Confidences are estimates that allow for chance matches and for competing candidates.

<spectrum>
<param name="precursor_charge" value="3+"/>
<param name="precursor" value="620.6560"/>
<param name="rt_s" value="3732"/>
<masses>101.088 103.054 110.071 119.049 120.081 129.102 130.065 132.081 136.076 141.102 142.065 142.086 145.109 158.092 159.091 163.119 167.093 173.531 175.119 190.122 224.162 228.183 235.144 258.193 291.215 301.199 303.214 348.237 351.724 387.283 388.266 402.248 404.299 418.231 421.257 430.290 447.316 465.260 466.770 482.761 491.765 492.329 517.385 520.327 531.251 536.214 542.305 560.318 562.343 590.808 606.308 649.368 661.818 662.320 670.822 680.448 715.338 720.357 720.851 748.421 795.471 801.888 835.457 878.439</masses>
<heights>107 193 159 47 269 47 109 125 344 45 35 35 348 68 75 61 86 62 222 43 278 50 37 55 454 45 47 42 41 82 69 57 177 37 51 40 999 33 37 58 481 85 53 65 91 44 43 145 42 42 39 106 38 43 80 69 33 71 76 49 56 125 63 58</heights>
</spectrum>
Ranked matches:
- (itraq4)-IYVENDFSWDK(itraq4)R	0.99
Modifications: an iTRAQ 4-plex tag on the N-terminus and an iTRAQ 4-plex tag on K11; Calculated mass: 1858.9457 Da; Precursor error: +0.2 ppm; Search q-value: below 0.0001; Protein: Integrin alpha-IIb (ITGA2B, P08514); Protein positions: 185-196; Residues whose order the peaks leave open: N5-D6
Interpreted peaks:
- 120.081: imm. F
- 136.076: imm. Y
- 145.109: tag ion
- 158.092: y1-NH3
- 159.091: imm. W
- 175.119: y1
- 224.162: y2^2
- 258.193: b1
- 418.231: y5^2
- 421.257: b2
- 430.290: y2-NH3
- 447.316: y2
- 482.761: y6-H2O^2
- 491.765: y6^2
- 492.329: a3
- 520.327: b3
- 536.214: int. DFSW
- 562.343: y3
- 649.368: b4
- 661.818: y9-H2O^2
- 662.320: y9-H2O^2 isotope
- 670.822: y9^2
- 720.357: y10^2
- 748.421: y4
- 801.888: y11^2
- 835.457: y5
- 878.439: b6

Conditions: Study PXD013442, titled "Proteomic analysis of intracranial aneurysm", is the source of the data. The sample was obtained from Homo sapiens. Experimental condition: material: brain vessel tissue; groups in itraq mix: control and three intracranial aneurysm subgroups (pooled). The protein sample was treated with trypsin for digestion. Spectra were recorded on LTQ Orbitrap using HCD fragmentation.